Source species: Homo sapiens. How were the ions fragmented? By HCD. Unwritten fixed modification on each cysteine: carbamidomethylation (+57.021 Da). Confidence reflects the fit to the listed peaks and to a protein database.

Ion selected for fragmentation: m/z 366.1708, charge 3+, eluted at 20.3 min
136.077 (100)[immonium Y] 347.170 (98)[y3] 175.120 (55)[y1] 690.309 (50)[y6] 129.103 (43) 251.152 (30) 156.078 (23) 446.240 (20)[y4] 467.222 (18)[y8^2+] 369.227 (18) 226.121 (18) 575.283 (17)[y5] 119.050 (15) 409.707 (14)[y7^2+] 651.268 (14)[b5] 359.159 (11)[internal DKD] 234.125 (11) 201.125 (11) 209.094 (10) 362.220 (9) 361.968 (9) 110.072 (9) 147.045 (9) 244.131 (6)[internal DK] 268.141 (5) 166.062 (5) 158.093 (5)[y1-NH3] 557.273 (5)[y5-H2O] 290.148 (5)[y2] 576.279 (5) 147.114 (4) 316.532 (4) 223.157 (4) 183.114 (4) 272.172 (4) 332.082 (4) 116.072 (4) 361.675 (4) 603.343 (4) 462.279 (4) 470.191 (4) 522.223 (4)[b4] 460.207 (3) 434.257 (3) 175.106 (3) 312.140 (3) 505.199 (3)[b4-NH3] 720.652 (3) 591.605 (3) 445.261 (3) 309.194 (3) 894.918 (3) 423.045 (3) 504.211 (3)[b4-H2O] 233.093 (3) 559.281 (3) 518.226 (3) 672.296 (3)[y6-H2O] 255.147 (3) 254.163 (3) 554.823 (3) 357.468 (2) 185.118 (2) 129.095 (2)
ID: YDKDEVGDR
How sure: near certain, 99%
Formula: C45H69N13O19 | Monoisotopic mass: 1095.4833 Da | Explained intensity: 57% | Bond coverage: 8 of 8 | Taxon: Homo sapiens | Observed mass: 1095.491 Da